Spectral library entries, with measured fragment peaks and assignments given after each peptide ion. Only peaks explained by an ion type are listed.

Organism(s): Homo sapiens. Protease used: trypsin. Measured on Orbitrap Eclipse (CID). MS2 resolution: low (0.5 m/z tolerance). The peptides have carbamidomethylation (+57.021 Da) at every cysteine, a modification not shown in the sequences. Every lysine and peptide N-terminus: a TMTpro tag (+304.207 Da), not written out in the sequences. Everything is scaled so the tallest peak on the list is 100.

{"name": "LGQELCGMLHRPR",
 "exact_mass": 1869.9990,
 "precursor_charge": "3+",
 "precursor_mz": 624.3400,
 "mz": [272.18, 418.50, 565.46, 570.63, 603.39, 678.54, 732.53, 733.56, 800.89, 849.34],
 "y": [24, 17, 16, 100, 25, 13, 81, 40, 95, 44],
 "annotation": ["y2", "b1", "y4", "y9²⁺", "b3", "y5", "b4", "b4 isotope", "b11²⁺", "b12²⁺ or y7-NH3"]}
Posterior probability: 99%

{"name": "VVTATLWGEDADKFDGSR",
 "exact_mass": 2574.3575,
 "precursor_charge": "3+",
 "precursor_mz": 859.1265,
 "mz": [319.24, 404.46, 507.45, 600.40, 657.90, 776.66, 844.15, 871.79, 889.77, 1037.31, 1086.70, 1129.26, 1157.74, 1199.66, 1377.03, 1500.98, 1563.08],
 "y": [28, 10, 17, 35, 9, 8, 10, 11, 15, 11, 22, 100, 9, 14, 18, 16, 26],
 "annotation": ["y3", "b1", "y6²⁺", "y8²⁺", "y9²⁺", "b5", "y12²⁺", "b6-H2O", "b6", "y16²⁺", "y17²⁺", "b15²⁺", "b16²⁺", "y8", "b10", "y11", "b12"]}
Posterior probability: 99%